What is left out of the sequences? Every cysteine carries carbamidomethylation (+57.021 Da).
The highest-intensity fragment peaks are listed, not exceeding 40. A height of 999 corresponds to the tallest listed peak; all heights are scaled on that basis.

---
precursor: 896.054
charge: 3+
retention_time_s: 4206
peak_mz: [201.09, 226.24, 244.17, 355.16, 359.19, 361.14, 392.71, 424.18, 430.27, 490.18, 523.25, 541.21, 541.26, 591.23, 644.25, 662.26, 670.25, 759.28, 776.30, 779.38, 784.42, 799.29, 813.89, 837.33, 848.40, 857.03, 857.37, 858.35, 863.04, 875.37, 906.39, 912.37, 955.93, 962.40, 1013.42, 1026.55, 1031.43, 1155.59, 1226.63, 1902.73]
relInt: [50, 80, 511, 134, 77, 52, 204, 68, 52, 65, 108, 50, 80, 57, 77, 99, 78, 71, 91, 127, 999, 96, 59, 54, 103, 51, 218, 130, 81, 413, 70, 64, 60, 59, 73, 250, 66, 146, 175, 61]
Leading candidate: TSGDETANVSS(ph)PSM(ox)AEELPEQSVPK (firm)
Modifications: phosphorylation on S11 and oxidation on M14; Chemical formula: C106H173N28O49PS; Calculated monoisotopic mass: 2685.1365 Da; Share of listed intensity explained: 82%; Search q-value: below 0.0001; Order not fixed by the main ion series: T1-D4, P12-M14, E17-L18, P19-Q21, S22-V23, P24-K25
Peak assignments:
ion	m/z
internal AE	201.09
y2	244.17
internal PEQ	355.16
b4	361.14
y7++	392.71
y4	430.27
b5	490.18
internal PEQSV	541.26
b6	591.23
b7-H2O	644.25
b7	662.26
b8-NH3	759.28
b8	776.30
y14++	779.38
y7	784.42
y15-H3PO4++	813.89
b9-H2O	857.37
b9-NH3	858.35
b9	875.37
y16++	906.39
y17++	955.93
b10	962.40
y9	1026.55
b11-H3PO4	1031.43
y10	1155.59
y11	1226.63
b18	1902.73

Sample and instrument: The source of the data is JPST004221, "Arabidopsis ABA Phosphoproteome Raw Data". Species of origin: Arabidopsis thaliana. Sample details: strain: Col-0; genotype: wild type; material: root; treatment: abscisic acid (ABA); dose: 50 µM; time: 0 min; extract: phosphopeptide enrichment (HAMMOC). The proteins underwent trypsin digestion. Acquisition: HCD on Q Exactive.